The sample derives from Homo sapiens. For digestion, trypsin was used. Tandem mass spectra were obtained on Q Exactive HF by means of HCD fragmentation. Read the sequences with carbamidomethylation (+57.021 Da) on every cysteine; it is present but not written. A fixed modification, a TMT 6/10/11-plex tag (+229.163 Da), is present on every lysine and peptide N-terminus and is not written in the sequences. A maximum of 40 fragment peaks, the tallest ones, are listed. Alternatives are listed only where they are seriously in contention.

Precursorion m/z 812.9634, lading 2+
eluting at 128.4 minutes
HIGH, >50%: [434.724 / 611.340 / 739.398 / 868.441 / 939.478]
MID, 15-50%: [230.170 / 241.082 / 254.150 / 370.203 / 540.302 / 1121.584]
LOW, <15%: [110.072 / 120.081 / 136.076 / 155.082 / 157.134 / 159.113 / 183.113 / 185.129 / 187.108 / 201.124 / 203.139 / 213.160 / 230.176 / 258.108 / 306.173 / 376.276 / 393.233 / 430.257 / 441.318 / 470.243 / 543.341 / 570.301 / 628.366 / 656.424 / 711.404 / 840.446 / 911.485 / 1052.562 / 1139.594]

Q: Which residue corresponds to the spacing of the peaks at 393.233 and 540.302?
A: The gap is 147.069, which matches phenylalanine (F), residue mass 147.068.

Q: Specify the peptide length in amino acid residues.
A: Residues: 13.

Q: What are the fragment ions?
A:
203.139 y2
393.233 b1
540.302 b2
611.340 b3
739.398 b4
868.441 b5
939.478 b6
1052.562 b7
1139.594 b8
185.129 y2-H2O
1121.584 b8-H2O
711.404 a4
840.446 a5
911.485 a6
159.113 internal-SV-CO
183.113 internal-IS-H2O
187.108 internal-SV
201.124 internal-IS
213.160 internal-VL
258.108 internal-QE
120.081 Imm-F
136.076 Imm-Y
230.170 tag ion

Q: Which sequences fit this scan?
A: YFAQEAISVLALA [99%]

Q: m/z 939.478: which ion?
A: Ion: b6. m/z: 939.478. Corresponds to the first 6 residues (YFAQEA), charge 1+.